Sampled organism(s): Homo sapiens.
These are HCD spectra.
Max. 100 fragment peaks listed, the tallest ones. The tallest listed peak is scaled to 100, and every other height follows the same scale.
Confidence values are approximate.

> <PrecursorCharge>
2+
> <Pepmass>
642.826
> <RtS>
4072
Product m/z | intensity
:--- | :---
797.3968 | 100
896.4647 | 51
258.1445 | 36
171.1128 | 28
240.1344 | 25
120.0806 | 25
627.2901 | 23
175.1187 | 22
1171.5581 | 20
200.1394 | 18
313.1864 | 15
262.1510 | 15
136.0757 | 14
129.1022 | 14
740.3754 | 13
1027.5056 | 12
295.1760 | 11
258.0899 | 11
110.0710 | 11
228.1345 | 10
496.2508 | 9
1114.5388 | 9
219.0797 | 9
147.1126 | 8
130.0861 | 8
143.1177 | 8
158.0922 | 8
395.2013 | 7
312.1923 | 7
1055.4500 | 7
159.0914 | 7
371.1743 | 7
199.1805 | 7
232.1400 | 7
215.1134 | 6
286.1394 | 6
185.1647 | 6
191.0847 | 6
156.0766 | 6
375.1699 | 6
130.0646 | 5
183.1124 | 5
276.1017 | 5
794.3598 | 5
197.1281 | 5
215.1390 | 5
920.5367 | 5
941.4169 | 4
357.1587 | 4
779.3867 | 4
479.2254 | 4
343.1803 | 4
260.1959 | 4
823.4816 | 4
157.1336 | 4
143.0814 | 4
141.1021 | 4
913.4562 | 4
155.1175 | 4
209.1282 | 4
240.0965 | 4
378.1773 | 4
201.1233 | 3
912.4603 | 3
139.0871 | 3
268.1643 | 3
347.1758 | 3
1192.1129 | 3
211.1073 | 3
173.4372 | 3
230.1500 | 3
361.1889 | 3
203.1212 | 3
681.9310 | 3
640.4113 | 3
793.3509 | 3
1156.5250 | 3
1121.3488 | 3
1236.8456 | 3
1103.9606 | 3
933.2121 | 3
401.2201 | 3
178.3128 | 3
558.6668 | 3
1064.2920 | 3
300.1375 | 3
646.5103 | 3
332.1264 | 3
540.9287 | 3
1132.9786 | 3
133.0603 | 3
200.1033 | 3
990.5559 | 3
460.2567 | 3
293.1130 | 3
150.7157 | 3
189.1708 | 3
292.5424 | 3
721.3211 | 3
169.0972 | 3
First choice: LGSMVGLMTYGR [very strong]
Protein: Formimidoyltransferase-cyclodeaminase (FTCD, O95954) | Species: Homo sapiens | Neutral mass: 1283.637 Da | Stretches of unproven order: none
Peak assignments: y1 (175.1187), y2 (232.1400), y3 (395.2013), y4 (496.2508), y5 (627.2901), y6 (740.3754), y7 (797.3968), y8 (896.4647), y9 (1027.5056), y10 (1114.5388), y11 (1171.5581), b2 (171.1128), b3 (258.1445), y1-NH3 (158.0922), y2-NH3 (215.1134), y3-NH3 (378.1773), y4-NH3 (479.2254), y7-H2O (779.3867), b3-H2O (240.1344), b4-H2O (371.1743), a2 (143.1177), a3 (230.1500), int. SM-CO (191.0847), int. SM (219.0797), int. GSM-H2O (258.0899), int. GSM (276.1017), int. GSMV (375.1699), int. MVGL (401.2201), imm(Y) (136.0757)